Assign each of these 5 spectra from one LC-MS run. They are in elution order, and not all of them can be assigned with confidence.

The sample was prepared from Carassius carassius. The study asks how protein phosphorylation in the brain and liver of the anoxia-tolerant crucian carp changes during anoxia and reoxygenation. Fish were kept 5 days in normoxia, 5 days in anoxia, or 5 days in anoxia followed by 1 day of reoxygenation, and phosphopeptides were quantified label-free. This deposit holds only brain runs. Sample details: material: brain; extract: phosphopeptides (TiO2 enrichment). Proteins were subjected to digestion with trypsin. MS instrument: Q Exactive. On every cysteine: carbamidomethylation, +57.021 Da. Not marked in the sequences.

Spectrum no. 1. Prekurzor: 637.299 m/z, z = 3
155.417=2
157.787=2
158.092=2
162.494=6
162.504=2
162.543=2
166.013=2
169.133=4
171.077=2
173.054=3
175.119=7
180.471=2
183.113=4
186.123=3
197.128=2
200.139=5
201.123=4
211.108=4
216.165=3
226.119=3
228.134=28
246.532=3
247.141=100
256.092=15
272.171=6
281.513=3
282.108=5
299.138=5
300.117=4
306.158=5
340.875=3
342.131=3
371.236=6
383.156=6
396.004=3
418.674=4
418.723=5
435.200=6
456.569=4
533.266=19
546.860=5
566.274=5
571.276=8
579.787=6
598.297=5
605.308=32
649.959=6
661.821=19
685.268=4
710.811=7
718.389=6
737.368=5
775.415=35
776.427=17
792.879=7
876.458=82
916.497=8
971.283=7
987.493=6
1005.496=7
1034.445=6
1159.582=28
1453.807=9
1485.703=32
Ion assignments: y1-NH3 158.092, y1 175.119, y3 2+ 186.123, a2 200.139, b2-NH3 211.108, b2 228.134, y2 272.171, y3 371.236, y12-H3PO4 2+ 661.821, y12 2+ 710.811, y7 776.427, y14-H3PO4 2+ 792.879, y9-H3PO4 916.497, y11-H3PO4 1159.582, y13-H3PO4 1485.703
Ranked matches:
1) INVYYNEAS[Phospho]GGKYVPR (0.75)
Neutral mass: 1908.875 Da

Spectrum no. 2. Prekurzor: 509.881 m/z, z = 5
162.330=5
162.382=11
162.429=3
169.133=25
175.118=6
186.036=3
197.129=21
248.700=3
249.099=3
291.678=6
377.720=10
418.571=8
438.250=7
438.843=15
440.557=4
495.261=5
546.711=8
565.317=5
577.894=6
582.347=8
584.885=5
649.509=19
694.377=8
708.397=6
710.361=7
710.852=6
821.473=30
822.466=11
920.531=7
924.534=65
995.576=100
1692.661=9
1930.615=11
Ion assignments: internal-PV-CO 169.133, y1 175.118, internal-PV 197.129, b2-NH3 249.099, y5 2+ 291.678, y7 2+ 377.720, y5-NH3 565.317, y5 582.347, b14-H2O 2+ 710.361, b14-NH3 2+ 710.852, y9 924.534, y10 995.576
Ranked matches:
1) QHNSGANAKPVVSFIAGLTAPPGRR (0.60)
Neutral mass: 2544.369 Da

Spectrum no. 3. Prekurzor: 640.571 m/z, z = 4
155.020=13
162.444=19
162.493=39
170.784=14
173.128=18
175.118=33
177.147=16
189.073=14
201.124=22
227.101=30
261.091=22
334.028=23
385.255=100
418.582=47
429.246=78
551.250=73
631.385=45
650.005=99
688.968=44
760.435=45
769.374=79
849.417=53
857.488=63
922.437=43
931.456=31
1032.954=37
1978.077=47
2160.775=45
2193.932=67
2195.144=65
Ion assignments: y1 175.118, y3 385.255, y7 2+ 429.246, y5 631.385, y6 760.435, b7 849.417, y7 857.488
Ranked matches:
1) YTRALDEYYDKHFPEFVPLR (0.90)
Molecular formula: C121H171N29O33 | Monoisotopic mass: 2558.2594 Da | Matched intensity: 32% | Backbone bonds with an ion: 6 of 19 | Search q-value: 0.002 | Neutral mass: 2558.255 Da

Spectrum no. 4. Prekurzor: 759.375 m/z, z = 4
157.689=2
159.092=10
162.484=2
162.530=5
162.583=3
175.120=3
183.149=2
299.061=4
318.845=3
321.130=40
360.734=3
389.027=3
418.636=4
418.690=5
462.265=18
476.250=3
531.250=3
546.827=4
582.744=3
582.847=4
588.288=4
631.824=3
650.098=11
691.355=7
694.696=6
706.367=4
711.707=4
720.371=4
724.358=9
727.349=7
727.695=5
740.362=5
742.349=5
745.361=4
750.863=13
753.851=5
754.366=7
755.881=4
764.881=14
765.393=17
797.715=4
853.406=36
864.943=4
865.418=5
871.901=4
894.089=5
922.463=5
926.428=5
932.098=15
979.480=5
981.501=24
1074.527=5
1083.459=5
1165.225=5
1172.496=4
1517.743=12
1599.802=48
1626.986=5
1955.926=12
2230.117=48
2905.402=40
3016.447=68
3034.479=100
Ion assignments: y1 175.120, y7-NH3 2+ 418.690, y4 462.265, b10-NH3 2+ 588.288, y11-H2O 2+ 631.824, y12 2+ 691.355, y6 724.358, y25 4+ 727.349, b13-NH3 2+ 745.361, b13 2+ 753.851, y13-H2O 2+ 755.881, y13 2+ 764.881, y7 853.406, y15 2+ 864.943, y23 3+ 894.089, y8 981.501, precursor 2+ 1517.743, y14 1599.802, precursor 3034.479
Ranked matches:
1) KLLEAHEEQNNEAFTEAVKEFDSISR (0.90)
Molecular formula: C131H204N36O47 | Monoisotopic mass: 3033.4680 Da | Matched intensity: 43% | Backbone bonds with an ion: 11 of 25 | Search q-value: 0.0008 | Source protein: Beta-soluble NSF attachment protein-like (LOC113117751, A0A6P6RAH9) | Neutral mass: 3033.471 Da

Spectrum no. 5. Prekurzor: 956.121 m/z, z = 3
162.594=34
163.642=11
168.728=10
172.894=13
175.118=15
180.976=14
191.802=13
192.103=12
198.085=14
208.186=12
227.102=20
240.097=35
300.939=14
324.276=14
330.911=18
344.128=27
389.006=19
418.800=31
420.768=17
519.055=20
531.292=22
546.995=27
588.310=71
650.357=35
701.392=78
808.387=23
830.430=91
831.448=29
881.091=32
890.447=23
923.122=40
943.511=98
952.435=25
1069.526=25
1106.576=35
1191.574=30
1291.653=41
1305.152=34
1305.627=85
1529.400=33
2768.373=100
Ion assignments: y1 175.118, b2-H2O 240.097, internal-PMD 344.128, y5 531.292, y6 588.310, y7 701.392, y8 830.430, y9 943.511, y10 1106.576, y12 1291.653, y23 2+ 1305.152
Ranked matches:
1) EQPMDEELKEAFQNAYLELGGLGER (0.90)
Molecular formula: C124H192N32O44S | Monoisotopic mass: 2865.3491 Da | Matched intensity: 41% | Backbone bonds with an ion: 9 of 24 | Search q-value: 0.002 | Neutral mass: 2865.341 Da